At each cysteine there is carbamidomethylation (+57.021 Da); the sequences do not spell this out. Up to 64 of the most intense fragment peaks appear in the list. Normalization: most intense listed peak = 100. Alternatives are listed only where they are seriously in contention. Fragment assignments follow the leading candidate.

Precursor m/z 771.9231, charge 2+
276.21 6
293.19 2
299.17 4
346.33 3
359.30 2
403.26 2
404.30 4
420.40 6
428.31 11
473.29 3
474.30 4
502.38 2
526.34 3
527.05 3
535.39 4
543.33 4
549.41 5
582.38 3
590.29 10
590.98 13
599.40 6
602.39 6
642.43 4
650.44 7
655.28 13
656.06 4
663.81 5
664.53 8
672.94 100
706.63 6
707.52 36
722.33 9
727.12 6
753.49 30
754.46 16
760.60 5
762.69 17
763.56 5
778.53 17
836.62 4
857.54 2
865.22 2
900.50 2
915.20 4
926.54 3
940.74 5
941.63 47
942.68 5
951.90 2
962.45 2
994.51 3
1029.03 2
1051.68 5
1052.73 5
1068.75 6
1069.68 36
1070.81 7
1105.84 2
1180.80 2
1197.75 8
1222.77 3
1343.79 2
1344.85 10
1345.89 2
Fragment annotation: b3 at 346.33, y3 at 420.40, b4 at 474.30, y9++ at 535.39, y4 at 549.41, y10++ at 599.40, b5 at 602.39, y5 at 650.44, y11++ at 672.94, y6 at 707.52, y12++ at 722.33, y7-H2O at 760.60, prec-H2O++ at 762.69, y7 at 778.53, b7 at 836.62, y8 at 941.63, y8 13C at 942.68, b9 at 994.51, y9-H2O at 1051.68, y9 at 1069.68, y9 13C at 1070.81, y10-NH3 at 1180.80, y10 at 1197.75, b11 at 1222.77, y11 at 1344.85, y11 13C at 1345.89
Peptide call: VVFQQYAGTEVK(+8)R(+10)
Estimated probability: 99%
Alternatives: none found
Modifications: a heavy SILAC label on K12 and a heavy SILAC label on R13
Formula: C57[13C]12H109N13[15N]6O20
Precursor error: -0.3 ppm
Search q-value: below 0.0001
Source protein: Co-chaperonin GroES (groES, A6QIM8)
Order taken from the database: K12-R13

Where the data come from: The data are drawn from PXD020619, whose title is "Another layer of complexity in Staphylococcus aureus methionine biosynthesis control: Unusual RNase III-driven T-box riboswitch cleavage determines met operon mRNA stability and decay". The sample material stems from Staphylococcus aureus subsp. aureus str. Newman. Experimental condition: strain: Newman; material: cells; medium: chemically defined medium without methionine; treatment: methionine addition after methionine deprivation; dose: 10 mM methionine. Protein digestion was performed with trypsin. The fragment scans are low resolution (about ±0.5 m/z).